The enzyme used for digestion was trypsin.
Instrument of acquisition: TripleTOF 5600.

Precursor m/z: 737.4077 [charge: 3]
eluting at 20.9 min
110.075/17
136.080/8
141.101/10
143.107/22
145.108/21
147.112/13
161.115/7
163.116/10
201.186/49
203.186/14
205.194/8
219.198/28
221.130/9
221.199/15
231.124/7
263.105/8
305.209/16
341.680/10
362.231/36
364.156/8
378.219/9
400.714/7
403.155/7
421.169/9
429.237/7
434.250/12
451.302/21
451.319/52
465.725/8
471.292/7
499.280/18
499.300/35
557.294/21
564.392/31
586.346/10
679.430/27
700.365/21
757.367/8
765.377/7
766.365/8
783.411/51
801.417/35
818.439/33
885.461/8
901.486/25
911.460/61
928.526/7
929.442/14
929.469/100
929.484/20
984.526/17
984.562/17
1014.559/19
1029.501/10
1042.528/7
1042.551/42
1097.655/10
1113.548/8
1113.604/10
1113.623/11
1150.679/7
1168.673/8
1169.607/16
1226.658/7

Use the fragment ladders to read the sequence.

Precursor at m/z 737.4077 and 3+, hence neutral mass 2209.201 Da.

y ions: C-terminus first, starting mass water plus a proton (19.018):
y1 451.319: +432.301 = K(+304.21)
y2 564.392: +113.073 = L/I
y3 679.430: +115.038 = D
y 984.562: +305.132 = unidentified residues
y 1097.655: +113.093 = L/I
y 1168.673: +71.018 = A
What remains between the final y ion and the whole peptide (MH+)? 1041.54 = unidentified residues

Reading from the N-terminal end, the b series starts at a proton (1.007):
b1 362.231: +361.224 = G with the terminal +304.21
b2 499.300: +137.069 = H
b4 700.365: +201.065 = a gap that fits N + S (order open)
b5 801.417: +101.052 = T
b6 929.469: +128.052 = Q
b7 1042.551: +113.082 = L/I
b8 1113.604: +71.053 = A

Combined: (itraq8)-GH[gap 201.065]TQLAL[gap 305.132]DLK(itraq8). These steps give only the mass of each gap. L = Leu or Ile.

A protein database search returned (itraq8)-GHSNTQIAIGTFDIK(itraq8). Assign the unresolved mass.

Gap 201.065 -> SN (201.075)
Gap 305.132 -> GTF (305.138)
The peptide's calculated mass is 2209.232 Da.

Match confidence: 0.99
Assignments: {"305.21": "tag ion", "341.68": "b4-H2O++", "362.23": "b1", "421.17": "int(GTFD)", "451.32": "y1", "471.29": "a2", "499.30": "b2", "557.29": "b8++", "564.39": "y2", "679.43": "y3", "700.37": "b4", "783.41": "b5-H2O", "801.42": "b5", "911.46": "b6-H2O", "929.47": "b6", "984.56": "y6", "1014.56": "a7", "1042.55": "b7", "1097.66": "y7", "1113.60": "b8", "1150.68": "y8-H2O", "1168.67": "y8", "1226.66": "b9"}